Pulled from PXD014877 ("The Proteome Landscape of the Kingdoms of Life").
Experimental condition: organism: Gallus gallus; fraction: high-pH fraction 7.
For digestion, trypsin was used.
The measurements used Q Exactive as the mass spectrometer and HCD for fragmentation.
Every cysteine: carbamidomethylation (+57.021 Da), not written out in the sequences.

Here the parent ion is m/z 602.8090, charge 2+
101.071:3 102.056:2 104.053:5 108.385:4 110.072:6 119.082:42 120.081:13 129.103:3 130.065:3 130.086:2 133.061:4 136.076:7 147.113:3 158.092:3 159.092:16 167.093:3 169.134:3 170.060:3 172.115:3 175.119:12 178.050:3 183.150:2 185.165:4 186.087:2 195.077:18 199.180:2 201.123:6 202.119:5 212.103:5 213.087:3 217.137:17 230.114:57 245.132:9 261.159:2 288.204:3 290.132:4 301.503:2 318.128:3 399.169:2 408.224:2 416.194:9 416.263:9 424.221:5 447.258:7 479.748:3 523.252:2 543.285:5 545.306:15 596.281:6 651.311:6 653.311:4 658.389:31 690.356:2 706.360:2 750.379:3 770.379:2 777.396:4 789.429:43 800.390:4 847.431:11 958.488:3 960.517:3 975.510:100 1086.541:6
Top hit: TQWMLEQLR
Probability correct: 0.99
Modifications: none
Precursor mass error: -3.0 ppm
Explained intensity: 65%
Species: Gallus gallus
Measured neutral mass: 1203.603 Da
Order not fixed by the main ion series: T1-Q2
Annotation:
101.071 3 immonium Q
102.056 2 immonium E
104.053 5 immonium M
108.385 4 unassigned
110.072 6 unassigned
119.082 42 unassigned
120.081 13 unassigned
129.103 3 unassigned
130.065 3 unassigned
130.086 2 unassigned
133.061 4 unassigned
136.076 7 unassigned
147.113 3 unassigned
158.092 3 y_1-NH3
159.092 16 immonium W
167.093 3 unassigned
169.134 3 unassigned
170.060 3 unassigned
172.115 3 unassigned
175.119 12 y_1
178.050 3 unassigned
183.150 2 unassigned
185.165 4 unassigned
186.087 2 unassigned
195.077 18 unassigned
199.180 2 unassigned
201.123 6 unassigned
202.119 5 a_2
212.103 5 b_2-H2O
213.087 3 b_2-NH3
217.137 17 ML-CO internal
230.114 57 b_2
245.132 9 ML internal
261.159 2 unassigned
288.204 3 y_2
290.132 4 WM-CO internal
301.503 2 unassigned
318.128 3 WM internal
399.169 2 b_3-NH3
408.224 2 unassigned
416.194 9 b_3
416.263 9 y_3
424.221 5 unassigned
447.258 7 unassigned
479.748 3 y_7-NH3²⁺
523.252 2 unassigned
543.285 5 y_8-H2O²⁺
545.306 15 y_4
596.281 6 unassigned
651.311 6 unassigned
653.311 4 unassigned
658.389 31 y_5
690.356 2 unassigned
706.360 2 unassigned
750.379 3 unassigned
770.379 2 unassigned
777.396 4 unassigned
789.429 43 y_6
800.390 4 unassigned
847.431 11 unassigned
958.488 3 y_7-NH3
960.517 3 unassigned
975.510 100 y_7
1086.541 6 y_8-NH3